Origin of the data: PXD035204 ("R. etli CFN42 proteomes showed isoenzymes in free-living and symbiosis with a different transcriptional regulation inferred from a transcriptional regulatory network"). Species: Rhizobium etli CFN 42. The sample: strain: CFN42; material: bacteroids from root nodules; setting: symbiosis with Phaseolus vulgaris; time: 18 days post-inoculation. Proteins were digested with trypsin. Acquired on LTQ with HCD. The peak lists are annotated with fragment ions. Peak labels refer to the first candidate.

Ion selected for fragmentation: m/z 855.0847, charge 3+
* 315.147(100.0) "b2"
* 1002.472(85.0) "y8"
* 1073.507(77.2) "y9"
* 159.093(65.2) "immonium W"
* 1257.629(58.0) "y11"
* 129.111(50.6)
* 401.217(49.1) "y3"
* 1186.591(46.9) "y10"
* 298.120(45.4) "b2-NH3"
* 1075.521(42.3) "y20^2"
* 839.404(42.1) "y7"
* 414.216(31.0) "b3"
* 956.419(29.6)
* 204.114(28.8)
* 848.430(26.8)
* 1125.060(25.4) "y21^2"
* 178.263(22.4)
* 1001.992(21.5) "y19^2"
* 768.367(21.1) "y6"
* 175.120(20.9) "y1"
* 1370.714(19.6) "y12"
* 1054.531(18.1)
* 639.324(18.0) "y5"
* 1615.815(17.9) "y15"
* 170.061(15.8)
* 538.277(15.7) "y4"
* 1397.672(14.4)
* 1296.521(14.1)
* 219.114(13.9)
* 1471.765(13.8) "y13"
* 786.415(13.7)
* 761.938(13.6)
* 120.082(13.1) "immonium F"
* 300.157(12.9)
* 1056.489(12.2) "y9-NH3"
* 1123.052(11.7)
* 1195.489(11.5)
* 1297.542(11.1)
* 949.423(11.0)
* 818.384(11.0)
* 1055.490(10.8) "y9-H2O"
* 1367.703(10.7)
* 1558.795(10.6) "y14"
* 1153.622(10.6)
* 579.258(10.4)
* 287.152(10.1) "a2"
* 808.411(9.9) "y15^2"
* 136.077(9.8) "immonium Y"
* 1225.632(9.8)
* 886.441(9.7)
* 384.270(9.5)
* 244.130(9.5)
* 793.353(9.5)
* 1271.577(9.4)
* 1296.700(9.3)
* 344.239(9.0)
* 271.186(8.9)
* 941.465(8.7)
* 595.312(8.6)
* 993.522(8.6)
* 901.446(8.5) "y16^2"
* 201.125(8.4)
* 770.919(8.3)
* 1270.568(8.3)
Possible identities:
1. WQVFGGSWGSTLALAYAETHPER 0.99
Theoretical neutral mass: 2562.2292 Da; Precursor mass error: +1.2 ppm; Share of listed intensity explained: 64%; Source protein: Proline iminopeptidase (pipch1, Q2KAB3); Protein's organism: Rhizobium etli; Precursor neutral mass: 2562.232 Da